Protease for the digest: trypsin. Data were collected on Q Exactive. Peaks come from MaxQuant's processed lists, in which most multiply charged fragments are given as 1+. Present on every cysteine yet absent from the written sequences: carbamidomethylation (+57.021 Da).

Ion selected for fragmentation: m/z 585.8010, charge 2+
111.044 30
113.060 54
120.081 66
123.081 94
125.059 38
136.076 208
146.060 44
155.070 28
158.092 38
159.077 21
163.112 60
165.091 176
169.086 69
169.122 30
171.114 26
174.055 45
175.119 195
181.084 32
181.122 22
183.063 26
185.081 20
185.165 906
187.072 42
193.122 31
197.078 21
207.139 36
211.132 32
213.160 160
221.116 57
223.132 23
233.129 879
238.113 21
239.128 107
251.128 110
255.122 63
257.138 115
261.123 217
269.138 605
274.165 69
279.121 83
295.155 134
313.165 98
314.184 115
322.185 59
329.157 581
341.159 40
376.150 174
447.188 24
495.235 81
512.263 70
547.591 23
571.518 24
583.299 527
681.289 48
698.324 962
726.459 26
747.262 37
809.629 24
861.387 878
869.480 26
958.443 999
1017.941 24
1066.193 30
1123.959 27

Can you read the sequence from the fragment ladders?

Precursor: m/z 585.8010; charge: 2+; neutral mass: 1169.587 Da.

Take water plus a proton (19.018) as the start and read the y series from the C-terminus:
y1 175.119: +156.101 = R
y2 322.185: +147.066 = F
y3 512.263: +190.078 = W(+3.99)
y4 583.299: +71.036 = A
y5 698.324: +115.025 = D
y6 861.387: +163.063 = Y
y7 958.443: +97.056 = P
Last y -> MH+ (whole peptide): 212.15 = possibly L/I + V

Together the steps give [212.15 Da]PYDAW(kyn)FR, with each open stretch written as its mass.

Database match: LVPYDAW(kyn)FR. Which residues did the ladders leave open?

212.15 Da is LV, whose residues add up to 212.152.
Peptide mass: 1169.587 Da (calculated).

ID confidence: 90%
Peak labels: immonium F 120.08, immonium Y 136.08, y1-NH3 158.09, internal DA-CO 159.08, y1 175.12, a2 185.17, internal DA 187.07, b2 213.16, internal PY-CO 233.13, internal PY 261.12, y2 322.19, y5-NH3++ 341.16, internal PYD 376.15, internal PYDA 447.19, y3-NH3 495.24, y3 512.26, y4 583.30, y5-NH3 681.29, y5 698.32, y6 861.39, y7 958.44